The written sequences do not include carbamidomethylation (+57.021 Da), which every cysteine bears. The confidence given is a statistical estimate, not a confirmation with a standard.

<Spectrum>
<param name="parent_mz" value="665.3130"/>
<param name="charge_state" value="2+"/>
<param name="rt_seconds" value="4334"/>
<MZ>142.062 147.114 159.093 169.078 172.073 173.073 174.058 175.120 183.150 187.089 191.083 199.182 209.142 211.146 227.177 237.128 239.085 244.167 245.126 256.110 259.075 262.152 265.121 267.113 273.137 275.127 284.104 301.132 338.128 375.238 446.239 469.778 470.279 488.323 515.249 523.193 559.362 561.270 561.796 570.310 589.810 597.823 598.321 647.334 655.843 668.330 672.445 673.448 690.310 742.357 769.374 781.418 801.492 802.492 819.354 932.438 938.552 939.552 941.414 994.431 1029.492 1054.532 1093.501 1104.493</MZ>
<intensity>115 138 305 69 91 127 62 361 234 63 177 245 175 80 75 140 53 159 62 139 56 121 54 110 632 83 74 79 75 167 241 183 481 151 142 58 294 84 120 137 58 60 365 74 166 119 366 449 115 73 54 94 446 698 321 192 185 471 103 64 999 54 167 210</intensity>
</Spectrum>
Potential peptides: {"NWPIEEDGVDR": 0.99}
Calculated monoisotopic mass: 1328.5997 Da; Precursor error: +8.8 ppm; Explained intensity: 30%; Bond coverage: 8 of 10; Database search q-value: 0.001; From protein: Exportin-2 (A0A8R2ANK0); Observed mass: 1328.611 Da; Residues the ladder does not order: N1-W2, V9-D10
Assigned peaks: 175.120 [y1 +R], 446.239 [y4 +GVD], 561.270 [y5 +D], 690.310 [y6 +E], 819.354 [y7 +E], 932.438 [y8 +I], 1029.492 [y9 +P], 515.249 [y9 2+], 301.132 [b2 +NW], 941.414 [b8], 284.104 [b2-NH3], 273.137 [a2], 159.093 [immonium W]

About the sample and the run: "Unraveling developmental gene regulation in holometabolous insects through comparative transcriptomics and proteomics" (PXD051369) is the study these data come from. Sampled organism(s): Bombyx mori. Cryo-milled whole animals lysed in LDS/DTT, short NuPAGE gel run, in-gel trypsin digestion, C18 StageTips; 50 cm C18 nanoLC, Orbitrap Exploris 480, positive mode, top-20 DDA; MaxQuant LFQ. Experimental condition: material: whole animal; time: egg, freshly laid (white); stage: egg. The digest was prepared with trypsin. Measured on Orbitrap Exploris 480 (HCD).